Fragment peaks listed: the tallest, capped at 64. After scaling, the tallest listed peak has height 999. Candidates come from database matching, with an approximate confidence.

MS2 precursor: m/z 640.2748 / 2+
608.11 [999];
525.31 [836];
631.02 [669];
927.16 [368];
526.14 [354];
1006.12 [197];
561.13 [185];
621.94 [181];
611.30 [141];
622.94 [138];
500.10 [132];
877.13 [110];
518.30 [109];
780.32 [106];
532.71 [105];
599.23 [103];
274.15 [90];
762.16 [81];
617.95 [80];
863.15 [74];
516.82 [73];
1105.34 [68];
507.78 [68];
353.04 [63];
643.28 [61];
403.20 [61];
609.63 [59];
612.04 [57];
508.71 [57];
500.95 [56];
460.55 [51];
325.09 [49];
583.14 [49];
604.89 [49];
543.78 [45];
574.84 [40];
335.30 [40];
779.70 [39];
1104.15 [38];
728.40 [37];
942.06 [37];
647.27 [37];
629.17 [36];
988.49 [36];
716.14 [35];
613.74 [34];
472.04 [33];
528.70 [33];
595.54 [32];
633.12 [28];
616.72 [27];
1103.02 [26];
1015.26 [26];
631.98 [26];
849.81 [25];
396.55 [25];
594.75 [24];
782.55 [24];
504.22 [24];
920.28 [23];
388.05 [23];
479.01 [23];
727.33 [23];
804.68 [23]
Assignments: y2 274.15, a4 325.09, b4 353.04, y3 403.20, b5 500.10, b5 13C 500.95, y4 518.30, y8 2+ 532.71, y9 2+ 561.13, b6-H2O 629.17, p-H2O 2+ 631.02, y5 633.12, b6 647.27, b7 762.16, y6 780.32, b8 877.13, y7 927.16, b9 1006.12, b10 1105.34
Peptide matches: {"ASGHFM[Oxidation]DDEVR": "99%"}
PTMs: oxidation on M6
Elemental formula: C52H78N16O20S
Monoisotopic mass: 1278.5299 Da
Error: +4.0 ppm
Share of listed intensity explained: 37%
Taxon: Trichococcus patagoniensis
Measured neutral mass: 1278.535 Da
Order not shown by the fragments: A1-S2

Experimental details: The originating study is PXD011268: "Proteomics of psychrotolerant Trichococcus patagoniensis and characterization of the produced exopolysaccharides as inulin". Source species: Trichococcus patagoniensis. Experimental condition: strain: DSM 18806T; material: cells; treatment: growth at 0 °C; extract: French press lysate, in-gel tryptic digest; fraction: gel slice c. The digesting enzyme was trypsin. Instrument: LTQ Orbitrap; fragmentation: CID. Fragment masses are of low resolution, good to about 0.5 m/z.